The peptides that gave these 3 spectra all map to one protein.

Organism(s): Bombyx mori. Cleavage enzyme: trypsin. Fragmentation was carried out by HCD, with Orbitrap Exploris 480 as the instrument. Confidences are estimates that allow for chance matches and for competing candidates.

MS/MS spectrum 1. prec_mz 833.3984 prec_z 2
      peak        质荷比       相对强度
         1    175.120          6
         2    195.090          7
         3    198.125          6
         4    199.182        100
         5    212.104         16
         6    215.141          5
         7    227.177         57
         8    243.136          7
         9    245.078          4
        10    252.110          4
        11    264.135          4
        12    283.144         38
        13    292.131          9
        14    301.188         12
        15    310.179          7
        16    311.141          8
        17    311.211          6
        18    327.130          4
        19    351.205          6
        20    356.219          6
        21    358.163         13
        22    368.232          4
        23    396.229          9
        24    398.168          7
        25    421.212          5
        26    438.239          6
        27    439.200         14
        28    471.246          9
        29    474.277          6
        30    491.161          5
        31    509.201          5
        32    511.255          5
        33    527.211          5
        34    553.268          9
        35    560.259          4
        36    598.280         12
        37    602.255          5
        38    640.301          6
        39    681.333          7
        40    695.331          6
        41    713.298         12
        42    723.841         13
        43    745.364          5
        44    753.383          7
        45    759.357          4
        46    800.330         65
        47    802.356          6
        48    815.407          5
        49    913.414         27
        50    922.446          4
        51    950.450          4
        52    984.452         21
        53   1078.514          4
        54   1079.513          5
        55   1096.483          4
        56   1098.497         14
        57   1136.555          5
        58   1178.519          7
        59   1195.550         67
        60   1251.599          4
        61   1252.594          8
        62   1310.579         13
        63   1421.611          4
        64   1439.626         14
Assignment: LLEDPNAISC[Carbamidomethyl]DQYK
Confidence: 99%
Marked peaks:
199.182 → a2
212.104 → int PN
215.141 → int LE-CO
227.177 → b2
243.136 → int LE
245.078 → int ED
264.135 → int QY-CO
283.144 → int PNA
292.131 → int QY
310.179 → y2
327.130 → int DPN
356.219 → b3
358.163 → int LED
396.229 → int PNAI
398.168 → int DPNA
421.212 → y3-NH3
438.239 → y3
471.246 → b4
491.161 → int SC[Carbamidomethyl]DQ
553.268 → y4
598.280 → y10^2
713.298 → y5
753.383 → b7
800.330 → y6
913.414 → y7
984.452 → y8
1098.497 → y9
1178.519 → y10-NH3
1195.550 → y10
1310.579 → y11
1421.611 → y12-H2O
1439.626 → y12

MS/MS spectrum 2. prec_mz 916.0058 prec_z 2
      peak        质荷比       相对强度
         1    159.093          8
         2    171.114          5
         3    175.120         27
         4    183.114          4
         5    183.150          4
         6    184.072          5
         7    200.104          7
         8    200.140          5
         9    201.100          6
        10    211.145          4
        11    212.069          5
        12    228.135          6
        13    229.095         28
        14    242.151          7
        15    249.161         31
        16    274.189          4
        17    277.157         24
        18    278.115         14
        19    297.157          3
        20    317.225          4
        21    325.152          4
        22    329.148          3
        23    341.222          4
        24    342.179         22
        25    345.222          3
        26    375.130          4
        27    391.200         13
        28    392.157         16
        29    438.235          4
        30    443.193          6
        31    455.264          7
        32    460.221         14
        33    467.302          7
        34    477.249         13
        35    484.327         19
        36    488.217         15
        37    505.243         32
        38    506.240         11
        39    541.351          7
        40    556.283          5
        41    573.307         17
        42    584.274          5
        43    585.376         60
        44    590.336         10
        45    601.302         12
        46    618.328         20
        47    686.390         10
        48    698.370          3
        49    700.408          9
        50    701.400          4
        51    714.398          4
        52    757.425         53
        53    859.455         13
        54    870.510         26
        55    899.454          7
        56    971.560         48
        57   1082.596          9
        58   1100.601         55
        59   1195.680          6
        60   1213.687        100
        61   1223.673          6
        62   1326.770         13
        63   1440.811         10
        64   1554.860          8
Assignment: IYNNILETIGDTPLVR
Confidence: 99%
Marked peaks:
171.114 → int IG
175.120 → y1
183.150 → int PL-CO
200.140 → int NI-CO
201.100 → int NN-CO
211.145 → int PL
228.135 → int NI
229.095 → int NN
249.161 → a2
274.189 → y2
277.157 → b2
278.115 → int YN
341.222 → int NIL
342.179 → int NNI
391.200 → b3
392.157 → int YNN
455.264 → int NNIL
467.302 → y4-NH3
477.249 → a4
484.327 → y4
488.217 → b4-NH3
505.243 → b4
585.376 → y5
590.336 → a5
601.302 → b5-NH3
618.328 → b5
700.408 → y6
757.425 → y7
870.510 → y8
971.560 → y9
1082.596 → y10-H2O
1100.601 → y10
1195.680 → y11-H2O
1213.687 → y11
1326.770 → y12
1440.811 → y13
1554.860 → y14

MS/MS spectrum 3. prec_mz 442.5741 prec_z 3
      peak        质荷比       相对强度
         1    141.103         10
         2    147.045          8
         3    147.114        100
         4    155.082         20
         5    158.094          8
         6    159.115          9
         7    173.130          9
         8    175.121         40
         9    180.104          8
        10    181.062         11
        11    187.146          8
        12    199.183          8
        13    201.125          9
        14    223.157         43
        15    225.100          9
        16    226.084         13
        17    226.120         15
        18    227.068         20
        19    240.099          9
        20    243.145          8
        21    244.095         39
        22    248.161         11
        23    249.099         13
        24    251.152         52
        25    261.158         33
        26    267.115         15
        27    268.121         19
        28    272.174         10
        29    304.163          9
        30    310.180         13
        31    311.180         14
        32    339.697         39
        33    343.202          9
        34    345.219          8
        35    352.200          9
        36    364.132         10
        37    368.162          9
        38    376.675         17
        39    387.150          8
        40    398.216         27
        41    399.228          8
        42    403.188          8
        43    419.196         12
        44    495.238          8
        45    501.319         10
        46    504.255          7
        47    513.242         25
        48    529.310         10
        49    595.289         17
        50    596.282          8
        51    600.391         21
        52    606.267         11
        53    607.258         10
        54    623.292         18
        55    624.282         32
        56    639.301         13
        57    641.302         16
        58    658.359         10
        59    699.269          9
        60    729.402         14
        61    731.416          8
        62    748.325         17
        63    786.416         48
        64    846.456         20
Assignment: HLTQDMVRPTK
Confidence: 99%
Marked peaks:
147.114 → y1
223.157 → a2
248.161 → y2
251.152 → b2
343.202 → int LTQ
345.219 → y3
352.200 → b3
501.319 → y4
595.289 → b5
600.391 → y5
846.456 → y7

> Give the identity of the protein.
Cystathionine beta-synthase (A0A8R2R3R1).

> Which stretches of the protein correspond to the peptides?
IYNNILETIGDTPLVR (12-27), LLEDPNAISCDQYK (147-160), HLTQDMVRPTK (863-873).

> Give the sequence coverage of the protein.
41 out of 987 residues (4%).